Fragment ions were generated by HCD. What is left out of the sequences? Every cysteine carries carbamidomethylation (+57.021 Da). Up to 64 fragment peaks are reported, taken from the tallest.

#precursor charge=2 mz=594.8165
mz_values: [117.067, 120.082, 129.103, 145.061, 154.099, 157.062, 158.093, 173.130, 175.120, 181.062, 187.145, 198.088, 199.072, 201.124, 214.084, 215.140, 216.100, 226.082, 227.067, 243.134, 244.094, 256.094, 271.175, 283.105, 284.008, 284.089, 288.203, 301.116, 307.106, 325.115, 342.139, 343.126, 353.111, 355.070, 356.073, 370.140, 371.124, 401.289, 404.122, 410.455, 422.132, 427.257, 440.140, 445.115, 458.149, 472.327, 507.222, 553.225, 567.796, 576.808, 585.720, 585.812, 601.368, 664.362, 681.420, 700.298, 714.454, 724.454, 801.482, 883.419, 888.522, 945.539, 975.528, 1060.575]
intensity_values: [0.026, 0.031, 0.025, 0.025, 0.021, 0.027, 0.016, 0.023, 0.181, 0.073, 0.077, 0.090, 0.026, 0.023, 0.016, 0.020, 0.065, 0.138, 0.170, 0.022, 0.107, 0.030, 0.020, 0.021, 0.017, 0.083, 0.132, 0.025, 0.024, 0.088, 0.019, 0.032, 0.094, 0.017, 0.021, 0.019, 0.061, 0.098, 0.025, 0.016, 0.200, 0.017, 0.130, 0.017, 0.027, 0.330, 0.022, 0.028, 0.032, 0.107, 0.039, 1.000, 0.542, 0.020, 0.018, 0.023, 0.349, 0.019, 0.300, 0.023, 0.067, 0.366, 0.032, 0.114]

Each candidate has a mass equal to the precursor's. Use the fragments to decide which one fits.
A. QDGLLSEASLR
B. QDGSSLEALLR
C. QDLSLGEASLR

B. b and y ions matched in the spectrum: 7 for A, 12 for B and 5 for C.

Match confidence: 0.99
Ions assigned:
mz,ion
117.067,GS-CO internal
145.061,GS internal
158.093,y1-NH3
173.130,SL-CO internal
175.120,y1
201.124,SL internal
215.140,LE-CO internal
216.100,a2
226.082,b2-H2O
227.067,b2-NH3
243.134,LE internal
244.094,b2
271.175,y2-NH3
283.105,b3-H2O
284.089,b3-NH3
288.203,y2
301.116,b3
370.140,b4-H2O
371.124,b4-NH3
401.289,y3
427.257,LEAL internal
458.149,b5-NH3
472.327,y4
585.812,precursor-H2O^2+
601.368,y5
714.454,y6
801.482,y7
883.419,b9-H2O
888.522,y8
945.539,y9
1060.575,y10